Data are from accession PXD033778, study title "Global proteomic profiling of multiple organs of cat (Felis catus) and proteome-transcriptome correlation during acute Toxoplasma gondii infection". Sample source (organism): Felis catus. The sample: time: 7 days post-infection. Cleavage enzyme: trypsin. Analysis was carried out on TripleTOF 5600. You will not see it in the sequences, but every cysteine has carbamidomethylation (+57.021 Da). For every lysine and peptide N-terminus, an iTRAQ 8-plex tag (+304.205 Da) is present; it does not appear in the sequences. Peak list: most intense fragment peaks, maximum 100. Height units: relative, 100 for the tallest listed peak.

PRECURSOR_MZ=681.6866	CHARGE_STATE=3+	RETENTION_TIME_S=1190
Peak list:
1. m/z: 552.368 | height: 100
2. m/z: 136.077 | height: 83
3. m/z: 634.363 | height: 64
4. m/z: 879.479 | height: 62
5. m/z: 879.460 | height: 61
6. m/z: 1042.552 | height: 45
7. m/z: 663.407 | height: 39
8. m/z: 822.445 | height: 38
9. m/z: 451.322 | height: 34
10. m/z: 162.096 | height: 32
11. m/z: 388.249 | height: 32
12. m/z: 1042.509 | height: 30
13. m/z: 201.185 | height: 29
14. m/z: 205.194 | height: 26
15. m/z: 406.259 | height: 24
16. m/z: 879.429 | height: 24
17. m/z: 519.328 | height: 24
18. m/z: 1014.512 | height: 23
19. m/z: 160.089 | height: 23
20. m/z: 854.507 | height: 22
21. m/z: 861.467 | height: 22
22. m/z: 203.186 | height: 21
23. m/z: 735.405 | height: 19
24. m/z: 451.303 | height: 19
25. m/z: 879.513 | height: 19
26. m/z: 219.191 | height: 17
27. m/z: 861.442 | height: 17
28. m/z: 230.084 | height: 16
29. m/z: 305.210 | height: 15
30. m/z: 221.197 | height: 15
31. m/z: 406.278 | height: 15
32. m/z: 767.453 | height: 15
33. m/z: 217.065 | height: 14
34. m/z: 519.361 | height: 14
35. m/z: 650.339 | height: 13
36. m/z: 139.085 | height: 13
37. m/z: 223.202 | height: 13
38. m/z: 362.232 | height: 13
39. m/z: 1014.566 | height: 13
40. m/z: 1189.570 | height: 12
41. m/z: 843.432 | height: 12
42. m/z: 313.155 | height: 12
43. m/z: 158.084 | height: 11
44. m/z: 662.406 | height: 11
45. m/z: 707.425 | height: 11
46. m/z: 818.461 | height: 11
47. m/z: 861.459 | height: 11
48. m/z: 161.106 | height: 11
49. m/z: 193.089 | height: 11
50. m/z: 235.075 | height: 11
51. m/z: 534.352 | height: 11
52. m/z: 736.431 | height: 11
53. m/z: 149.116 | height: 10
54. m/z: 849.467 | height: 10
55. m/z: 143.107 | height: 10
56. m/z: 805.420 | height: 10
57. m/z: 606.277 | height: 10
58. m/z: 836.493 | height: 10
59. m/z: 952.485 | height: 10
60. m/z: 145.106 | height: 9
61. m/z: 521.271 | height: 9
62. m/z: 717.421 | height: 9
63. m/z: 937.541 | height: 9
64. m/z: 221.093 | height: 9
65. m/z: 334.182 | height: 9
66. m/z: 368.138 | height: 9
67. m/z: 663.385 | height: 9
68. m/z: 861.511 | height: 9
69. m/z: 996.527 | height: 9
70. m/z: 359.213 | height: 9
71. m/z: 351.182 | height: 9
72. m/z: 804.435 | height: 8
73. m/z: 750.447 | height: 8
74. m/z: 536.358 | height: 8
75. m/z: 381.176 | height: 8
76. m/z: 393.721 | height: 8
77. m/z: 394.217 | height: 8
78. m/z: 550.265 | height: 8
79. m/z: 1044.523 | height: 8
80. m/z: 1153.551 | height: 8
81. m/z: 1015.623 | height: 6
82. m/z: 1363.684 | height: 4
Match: TLDTSGYM[Oxidation]SSQTK [0.99]
Chemical formula: C72[13C]14H143N21[15N]2O31S
Intensity explained: 41%
Cleavages seen: 10 of 12
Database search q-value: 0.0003
Residues the ladder does not order: L2-D3, S10-Q11
Matched peaks: {"imm(Y)": 136.077, "tag ion": 305.210, "b1": 406.259, "y1": 451.322, "y2-H2O": 534.352, "y2": 552.368, "b3": 634.363, "y3-H2O": 662.406, "y3-NH3": 663.407, "a4": 707.425, "b4-H2O": 717.421, "b4": 735.405, "y4": 767.453, "b5-H2O": 804.435, "b5": 822.445, "y5-H2O": 836.493, "b6-H2O": 861.459, "b6": 879.479, "b7": 1042.552, "b8": 1189.570}